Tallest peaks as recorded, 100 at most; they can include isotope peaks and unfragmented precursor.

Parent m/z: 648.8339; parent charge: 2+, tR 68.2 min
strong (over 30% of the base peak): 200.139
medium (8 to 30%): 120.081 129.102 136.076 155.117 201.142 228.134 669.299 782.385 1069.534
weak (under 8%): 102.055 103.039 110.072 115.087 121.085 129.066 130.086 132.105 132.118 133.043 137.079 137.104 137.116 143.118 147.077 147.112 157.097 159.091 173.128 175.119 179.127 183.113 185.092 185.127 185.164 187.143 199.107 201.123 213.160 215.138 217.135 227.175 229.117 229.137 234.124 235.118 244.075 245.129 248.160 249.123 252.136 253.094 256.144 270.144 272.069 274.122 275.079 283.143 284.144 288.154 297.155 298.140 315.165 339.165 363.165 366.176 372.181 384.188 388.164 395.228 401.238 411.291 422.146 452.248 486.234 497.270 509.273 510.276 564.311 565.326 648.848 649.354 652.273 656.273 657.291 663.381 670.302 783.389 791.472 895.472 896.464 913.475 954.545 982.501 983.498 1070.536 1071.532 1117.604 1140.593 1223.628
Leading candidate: (+57.02)-GLSSLLC(+57.02)NFTK
Estimated confidence: 65%
Competing matches: something unlisted (35%)
Neutral mass: 1295.653 Da
Peaks accounted for:
- 120.08: imm. F
- 121.09: imm. F iso1
- 129.10: y1-H2O
- 130.09: y1-NH3
- 133.04: imm. C(cam)
- 147.11: y1
- 173.13: int. LS-CO
- 183.11: int. LS-H2O
- 200.14: a2
- 201.12: int. LS
- 201.14: a2 iso1
- 227.18: int. LL
- 228.13: b2
- 229.14: b2 iso1
- 248.16: y2
- 249.12: int. FT
- 270.14: int. LSS-H2O
- 274.12: int. LC(+57.02)
- 275.08: int. C(+57.02)N
- 288.15: int. LSS
- 297.16: b3-H2O
- 315.17: b3
- 363.17: int. NFT
- 384.19: b4-H2O
- 388.16: int. LC(+57.02)N
- 395.23: y3
- 401.24: int. LSSL
- 422.15: int. C(+57.02)NF
- 497.27: b5-H2O
- 509.27: y4
- 510.28: y4 iso1
- 652.27: y5-NH3
- 669.30: y5
- 670.30: y5 iso1
- 782.39: y6
- 783.39: y6 iso1
- 895.47: y7
- 982.50: y8
- 983.50: y8 iso1
- 1069.53: y9
- 1070.54: y9 iso1
- 1071.53: y9 iso2

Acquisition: The sample was prepared from Homo sapiens. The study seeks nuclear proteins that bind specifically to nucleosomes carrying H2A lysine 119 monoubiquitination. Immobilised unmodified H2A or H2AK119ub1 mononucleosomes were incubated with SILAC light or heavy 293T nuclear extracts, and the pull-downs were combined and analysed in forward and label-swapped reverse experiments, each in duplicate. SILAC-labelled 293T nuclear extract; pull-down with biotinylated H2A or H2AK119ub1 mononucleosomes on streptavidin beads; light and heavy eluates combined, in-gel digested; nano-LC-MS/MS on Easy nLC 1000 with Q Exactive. Experimental condition: strain: HEK293T; material: nuclear extract pull-down; extract: mononucleosome pull-down, in-gel digest; bait: H2AK119ub1 mononucleosome and unmodified H2A mononucleosome mixed. Cleaved with trypsin. How were the spectra acquired? On Q Exactive, using HCD.